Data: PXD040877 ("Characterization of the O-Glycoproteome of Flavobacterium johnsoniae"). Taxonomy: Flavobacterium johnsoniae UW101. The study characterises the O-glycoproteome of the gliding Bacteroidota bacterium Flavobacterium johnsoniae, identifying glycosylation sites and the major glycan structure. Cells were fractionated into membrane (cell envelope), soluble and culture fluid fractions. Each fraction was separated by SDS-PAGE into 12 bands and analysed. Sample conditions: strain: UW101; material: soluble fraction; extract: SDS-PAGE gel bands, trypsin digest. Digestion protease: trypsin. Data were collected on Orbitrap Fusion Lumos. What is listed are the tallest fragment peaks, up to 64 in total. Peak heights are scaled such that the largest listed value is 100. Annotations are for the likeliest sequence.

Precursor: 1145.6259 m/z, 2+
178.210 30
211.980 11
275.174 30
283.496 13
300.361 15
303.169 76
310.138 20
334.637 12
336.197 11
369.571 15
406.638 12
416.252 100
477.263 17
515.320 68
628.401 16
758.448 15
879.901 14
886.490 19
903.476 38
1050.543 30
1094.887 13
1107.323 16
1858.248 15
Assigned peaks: 477.263 y5; 903.476 y9; 1050.543 y10 +F; 303.169 b2 +[+26.0157]-IY; 416.252 b3 +L; 515.320 b4 +V; 628.401 b5 +L; 886.490 b7 +EE; 275.174 a2
Likeliest peptide: [+26.0157]-IYLVLEELQLFPETVAATSK
Match probability: 40%
Measured neutral mass: 2289.237 Da